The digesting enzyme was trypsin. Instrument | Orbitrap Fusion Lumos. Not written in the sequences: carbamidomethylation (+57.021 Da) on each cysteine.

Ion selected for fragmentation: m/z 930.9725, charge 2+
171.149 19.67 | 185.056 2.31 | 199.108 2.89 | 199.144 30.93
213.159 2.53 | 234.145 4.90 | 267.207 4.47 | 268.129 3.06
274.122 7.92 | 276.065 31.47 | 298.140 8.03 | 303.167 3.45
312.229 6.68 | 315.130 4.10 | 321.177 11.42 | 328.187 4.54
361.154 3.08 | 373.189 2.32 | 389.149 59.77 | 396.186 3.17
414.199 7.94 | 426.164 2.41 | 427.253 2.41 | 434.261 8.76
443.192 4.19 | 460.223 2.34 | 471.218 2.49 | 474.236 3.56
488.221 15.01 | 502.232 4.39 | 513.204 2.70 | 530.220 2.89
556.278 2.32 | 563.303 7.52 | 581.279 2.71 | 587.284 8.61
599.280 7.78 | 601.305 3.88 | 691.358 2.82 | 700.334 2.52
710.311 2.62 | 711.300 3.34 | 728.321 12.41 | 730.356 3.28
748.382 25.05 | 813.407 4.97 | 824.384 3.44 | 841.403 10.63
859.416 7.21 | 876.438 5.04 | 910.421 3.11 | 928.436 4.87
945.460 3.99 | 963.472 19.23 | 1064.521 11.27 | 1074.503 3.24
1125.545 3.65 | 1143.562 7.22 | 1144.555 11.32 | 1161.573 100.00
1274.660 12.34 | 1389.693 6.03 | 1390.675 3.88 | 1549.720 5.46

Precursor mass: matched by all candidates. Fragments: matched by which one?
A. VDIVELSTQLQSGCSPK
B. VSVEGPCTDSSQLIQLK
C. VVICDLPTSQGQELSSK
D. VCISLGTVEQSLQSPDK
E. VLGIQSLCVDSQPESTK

Answer: C
Counting the matched b and y ions gives 3 for A, 1 for B, 16 for C, 2 for D and 1 for E.

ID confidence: 99%
Fragment annotation:
171.15  a2
199.11  int(PT)
199.14  b2
213.16  int(VI)
234.15  y2
274.12  int(IC)
276.07  int(CD)
303.17  y3-H2O
312.23  b3
315.13  int(GQE)
321.18  y3
373.19  int(VIC)
389.15  int(ICD)
414.20  int(PTSQ)
434.26  y4
471.22  int(PTSQG)
502.23  int(ICDL)
563.30  y5
587.28  b5
599.28  int(PTSQGQ)
691.36  y6
748.38  y7
859.42  y8-NH3
876.44  y8
945.46  y9-H2O
963.47  y9
1064.52  y10
1143.56  y11-H2O
1144.56  y11-NH3
1161.57  y11
1274.66  y12
1389.69  y13
1549.72  y14